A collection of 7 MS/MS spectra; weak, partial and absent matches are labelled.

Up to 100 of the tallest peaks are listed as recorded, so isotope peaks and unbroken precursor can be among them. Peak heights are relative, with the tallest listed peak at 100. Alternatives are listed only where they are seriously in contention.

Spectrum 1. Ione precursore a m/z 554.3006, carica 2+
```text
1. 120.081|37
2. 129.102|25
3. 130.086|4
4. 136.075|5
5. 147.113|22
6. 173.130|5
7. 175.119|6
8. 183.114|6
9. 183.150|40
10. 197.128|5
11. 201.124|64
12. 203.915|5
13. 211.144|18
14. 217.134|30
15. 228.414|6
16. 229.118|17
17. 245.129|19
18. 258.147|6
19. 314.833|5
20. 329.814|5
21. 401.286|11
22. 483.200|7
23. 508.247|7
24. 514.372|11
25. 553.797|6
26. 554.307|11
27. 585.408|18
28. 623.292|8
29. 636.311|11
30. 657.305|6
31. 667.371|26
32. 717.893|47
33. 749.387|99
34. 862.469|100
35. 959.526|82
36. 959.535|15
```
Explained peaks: imm(F) (120.081), y1-H2O (129.102), y1-NH3 (130.086), y1 (147.113), int PI-CO (183.150), int PI (211.144), a2 (217.134), b2 (245.129), y4 (508.247), precursor++ (553.797), y5 (636.311), y6 (749.387), y7 (862.469), y8 (959.526)
First choice: FPILQETMK with an M+1 precursor
Confidence: 0.99
Also possible: none close
Chemical formula: C51H83N11O14S

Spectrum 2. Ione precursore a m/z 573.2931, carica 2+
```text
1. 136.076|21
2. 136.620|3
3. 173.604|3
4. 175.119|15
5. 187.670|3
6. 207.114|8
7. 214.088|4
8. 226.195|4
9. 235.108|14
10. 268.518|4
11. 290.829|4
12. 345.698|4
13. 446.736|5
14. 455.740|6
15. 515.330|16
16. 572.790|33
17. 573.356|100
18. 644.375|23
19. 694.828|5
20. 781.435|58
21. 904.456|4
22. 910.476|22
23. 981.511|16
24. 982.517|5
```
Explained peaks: imm(Y) (136.076), y1 (175.119), a2 (207.114), b2 (235.108), y7-H2O++ (446.736), y7++ (455.740), y4 (515.330), precursor++ (572.790), y5 (644.375), y6 (781.435), y7 (910.476), y8 (981.511), y8 13C (982.517)
First choice: YAEHENLLR with an M+1 precursor
Confidence: 0.99
Also possible: none close
Chemical formula: C50H77N15O16

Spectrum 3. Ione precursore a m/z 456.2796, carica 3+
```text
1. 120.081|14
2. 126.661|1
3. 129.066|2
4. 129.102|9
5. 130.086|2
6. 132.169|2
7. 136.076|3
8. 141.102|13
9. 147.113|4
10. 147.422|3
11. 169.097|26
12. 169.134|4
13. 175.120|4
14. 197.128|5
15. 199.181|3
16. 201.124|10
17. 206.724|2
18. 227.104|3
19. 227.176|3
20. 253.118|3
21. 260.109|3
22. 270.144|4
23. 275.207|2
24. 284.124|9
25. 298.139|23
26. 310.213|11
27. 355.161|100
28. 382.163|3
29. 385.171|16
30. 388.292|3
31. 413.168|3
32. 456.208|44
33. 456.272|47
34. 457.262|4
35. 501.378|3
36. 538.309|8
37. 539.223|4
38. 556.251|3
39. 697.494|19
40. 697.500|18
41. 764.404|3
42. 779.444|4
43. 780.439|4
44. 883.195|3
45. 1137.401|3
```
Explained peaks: y1-H2O (129.102), y1-NH3 (130.086), y1 (147.113), y2 (275.207), y3 (388.292), y4 (501.378), b7-NH3 (539.223), b7 (556.251), y6 (697.500)
First choice: QAGGNAGIPVIIKK with an M+1 precursor
Confidence: 0.90
Also possible: none close
Chemical formula: C61H108N18O17

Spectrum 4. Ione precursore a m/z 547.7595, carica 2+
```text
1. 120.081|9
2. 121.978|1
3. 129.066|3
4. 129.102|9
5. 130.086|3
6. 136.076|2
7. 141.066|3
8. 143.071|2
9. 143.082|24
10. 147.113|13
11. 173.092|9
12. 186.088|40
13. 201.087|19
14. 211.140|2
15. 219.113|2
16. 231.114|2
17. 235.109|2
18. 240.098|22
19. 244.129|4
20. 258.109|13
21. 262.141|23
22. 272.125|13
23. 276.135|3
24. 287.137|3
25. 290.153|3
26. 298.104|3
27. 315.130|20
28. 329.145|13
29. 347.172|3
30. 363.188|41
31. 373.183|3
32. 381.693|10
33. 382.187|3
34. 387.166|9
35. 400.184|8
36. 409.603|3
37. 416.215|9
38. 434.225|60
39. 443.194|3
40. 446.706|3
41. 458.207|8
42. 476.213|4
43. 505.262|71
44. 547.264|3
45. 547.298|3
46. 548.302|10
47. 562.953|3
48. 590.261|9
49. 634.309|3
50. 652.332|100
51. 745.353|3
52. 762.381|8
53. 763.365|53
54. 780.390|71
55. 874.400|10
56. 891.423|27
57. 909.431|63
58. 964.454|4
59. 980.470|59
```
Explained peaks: imm(F) (120.081), y1-H2O (129.102), y1-NH3 (130.086), int AA (143.082), y1 (147.113), int AT (173.092), b2 (186.088), int AE (201.087), int FA (219.113), int EQ-H2O (240.098), y2-H2O (244.129), int EQ (258.109), y2 (262.141), int QF (276.135), a3 (287.137), b3 (315.130), int AEQ (329.145), int QFA (347.172), y3 (363.188), y7-H2O++ (381.693), y7-NH3++ (382.187), y4-H2O (416.215), y4 (434.225), y8-NH3++ (446.706), int AEQF (476.213), y5 (505.262), b5 (590.261), y6 (652.332), y7-H2O (762.381), y7-NH3 (763.365), y7 (780.390), y8-H2O (891.423), y8 (909.431), y9 (980.470)
First choice: (carb)-AAEQFAATDK
Confidence: 0.85
Also possible: anything else, 0.15
Chemical formula: C46H71N13O18

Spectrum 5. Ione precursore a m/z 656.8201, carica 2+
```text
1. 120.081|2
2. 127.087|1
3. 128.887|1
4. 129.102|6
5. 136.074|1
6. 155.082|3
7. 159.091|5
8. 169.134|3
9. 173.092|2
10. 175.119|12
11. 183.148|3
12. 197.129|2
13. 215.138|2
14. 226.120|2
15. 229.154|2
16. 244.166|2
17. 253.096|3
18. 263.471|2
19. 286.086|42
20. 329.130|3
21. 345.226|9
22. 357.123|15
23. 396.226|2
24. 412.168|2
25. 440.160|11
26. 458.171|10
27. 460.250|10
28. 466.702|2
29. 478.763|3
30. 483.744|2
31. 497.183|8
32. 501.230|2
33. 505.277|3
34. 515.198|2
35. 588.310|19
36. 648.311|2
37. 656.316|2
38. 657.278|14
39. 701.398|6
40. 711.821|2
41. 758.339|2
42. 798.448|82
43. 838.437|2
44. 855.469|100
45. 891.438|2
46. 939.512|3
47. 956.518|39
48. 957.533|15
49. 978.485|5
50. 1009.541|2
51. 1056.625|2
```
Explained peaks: int GP-CO (127.087), int GP (155.082), int AT (173.092), y1 (175.119), b3 (286.086), a4 (329.130), y3 (345.226), b4 (357.123), int GPLQ (396.226), b5-H2O (440.160), b5 (458.171), y4 (460.250), y9++ (478.763), b6-H2O (497.183), y10-H2O++ (505.277), b6 (515.198), y5 (588.310), precursor-NH3++ (648.311), y6 (701.398), y7 (798.448), y8-NH3 (838.437), y8 (855.469), y9 (956.518), y10-H2O (1009.541)
First choice: C(pyrocam)AAATGPLQDAVR
Confidence: 0.70
Also possible: anything else, 0.30

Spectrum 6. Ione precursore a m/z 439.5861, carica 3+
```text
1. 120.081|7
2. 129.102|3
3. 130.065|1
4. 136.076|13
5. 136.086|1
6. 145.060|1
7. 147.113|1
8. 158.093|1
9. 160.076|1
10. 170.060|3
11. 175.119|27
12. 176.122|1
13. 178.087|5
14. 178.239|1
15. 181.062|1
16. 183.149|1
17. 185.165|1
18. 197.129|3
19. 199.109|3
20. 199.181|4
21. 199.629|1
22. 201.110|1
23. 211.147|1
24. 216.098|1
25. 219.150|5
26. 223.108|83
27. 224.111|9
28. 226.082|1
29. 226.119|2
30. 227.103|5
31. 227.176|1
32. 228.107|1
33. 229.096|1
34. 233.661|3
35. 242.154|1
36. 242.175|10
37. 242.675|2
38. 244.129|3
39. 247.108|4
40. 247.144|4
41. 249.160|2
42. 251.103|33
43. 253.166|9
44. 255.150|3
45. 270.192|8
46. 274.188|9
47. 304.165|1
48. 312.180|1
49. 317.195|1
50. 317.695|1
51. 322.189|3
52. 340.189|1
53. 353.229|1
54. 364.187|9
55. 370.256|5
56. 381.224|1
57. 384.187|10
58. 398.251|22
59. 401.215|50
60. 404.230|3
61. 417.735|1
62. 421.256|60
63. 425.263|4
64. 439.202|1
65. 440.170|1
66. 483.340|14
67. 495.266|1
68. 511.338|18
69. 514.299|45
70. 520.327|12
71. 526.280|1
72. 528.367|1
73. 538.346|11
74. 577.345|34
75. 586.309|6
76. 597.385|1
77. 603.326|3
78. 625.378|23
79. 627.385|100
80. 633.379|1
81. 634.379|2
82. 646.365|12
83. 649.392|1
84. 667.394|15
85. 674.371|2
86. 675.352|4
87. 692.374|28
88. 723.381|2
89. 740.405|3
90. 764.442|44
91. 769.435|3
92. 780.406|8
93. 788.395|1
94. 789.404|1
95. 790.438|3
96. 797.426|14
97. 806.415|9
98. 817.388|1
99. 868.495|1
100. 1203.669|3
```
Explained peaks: imm(F) (120.081), y1-NH3 (158.093), y1 (175.119), y1 13C (176.122), b3++ (199.629), b2-NH3 (253.166), b2 (270.192), y2 (274.188), int GVF (304.165), a3 (370.256), b3-NH3 (381.224), b3 (398.251), y3-NH3 (404.230), y3 (421.256), a4 (483.340), b4 (511.338), y4 (520.327), y5 (577.345), a5 (597.385), b5 (625.378), y6-NH3 (675.352), y6 (692.374), b6-NH3 (723.381), b6 (740.405), a7 (769.435), b7-NH3 (780.406), b7 (797.426), y7 (806.415), y10 (1203.669)
First choice: LRQINN(deam)GVFVR
Confidence: 0.99
Also possible: none close
Chemical formula: C58H97N19O16

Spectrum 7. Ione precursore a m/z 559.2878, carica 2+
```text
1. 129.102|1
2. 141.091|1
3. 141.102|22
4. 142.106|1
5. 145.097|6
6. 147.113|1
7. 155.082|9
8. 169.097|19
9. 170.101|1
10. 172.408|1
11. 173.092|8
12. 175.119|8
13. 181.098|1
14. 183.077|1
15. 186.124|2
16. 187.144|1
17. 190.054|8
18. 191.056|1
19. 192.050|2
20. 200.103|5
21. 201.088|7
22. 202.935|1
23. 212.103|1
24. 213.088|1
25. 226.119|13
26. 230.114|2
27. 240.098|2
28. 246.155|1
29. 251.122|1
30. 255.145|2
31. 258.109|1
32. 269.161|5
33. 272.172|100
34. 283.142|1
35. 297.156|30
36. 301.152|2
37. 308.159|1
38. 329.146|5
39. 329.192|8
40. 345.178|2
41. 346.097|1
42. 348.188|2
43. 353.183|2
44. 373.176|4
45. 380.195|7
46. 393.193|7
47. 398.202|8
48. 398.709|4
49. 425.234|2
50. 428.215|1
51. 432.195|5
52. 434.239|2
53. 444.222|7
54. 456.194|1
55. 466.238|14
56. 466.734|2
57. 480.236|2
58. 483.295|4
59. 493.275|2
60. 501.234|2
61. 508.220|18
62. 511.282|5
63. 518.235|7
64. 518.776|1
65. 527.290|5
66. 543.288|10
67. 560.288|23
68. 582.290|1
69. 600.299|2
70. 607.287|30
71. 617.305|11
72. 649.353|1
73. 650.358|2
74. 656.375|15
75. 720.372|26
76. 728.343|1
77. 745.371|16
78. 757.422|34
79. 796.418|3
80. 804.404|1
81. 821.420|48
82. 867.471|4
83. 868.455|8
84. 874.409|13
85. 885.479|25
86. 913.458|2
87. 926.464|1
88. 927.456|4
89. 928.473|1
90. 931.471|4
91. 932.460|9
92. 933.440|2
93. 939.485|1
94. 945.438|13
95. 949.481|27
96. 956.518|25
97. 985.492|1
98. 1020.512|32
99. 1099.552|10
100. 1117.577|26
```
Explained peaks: a2 (141.102), a2 13C (142.106), b2 (169.097), b2 13C (170.101), y1 (175.119), int AQ (200.103), int QT-H2O (212.103), int QT (230.114), y2 (246.155), a3 (269.161), int AQT-H2O (283.142), b3 (297.156), int AQT (301.152), y3-CH4SO (329.192), b4-H2O (380.195), y3 (393.193), b4 (398.202), y4-CH4SO (444.222), y8-H2O++ (466.238), y8-NH3++ (466.734), a5 (483.295), b5-H2O (493.275), y4 (508.220), b5 (511.282), precursor-CH4SO++ (527.290), y5-CH4SO (543.288), y5 (607.287), y6-CH4SO (656.375), y6 (720.372), y7-CH4SO (757.422), y7-NH3 (804.404), y7 (821.420), y8-CH4SO (885.479), y8-H2O (931.471), y8-NH3 (932.460), y8 (949.481), y9-CH4SO (956.518), y9 (1020.512)
First choice: PAQTLVDM(ox)AR
Confidence: 0.99
Also possible: none close
Chemical formula: C46H80N14O16S

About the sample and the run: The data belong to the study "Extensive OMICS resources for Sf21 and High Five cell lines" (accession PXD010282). Organisms in this study: Spodoptera frugiperda and Trichoplusia ni. Protein cleavage by trypsin. Fragment peaks have been charge-reduced to 1+ wherever their charge could be determined.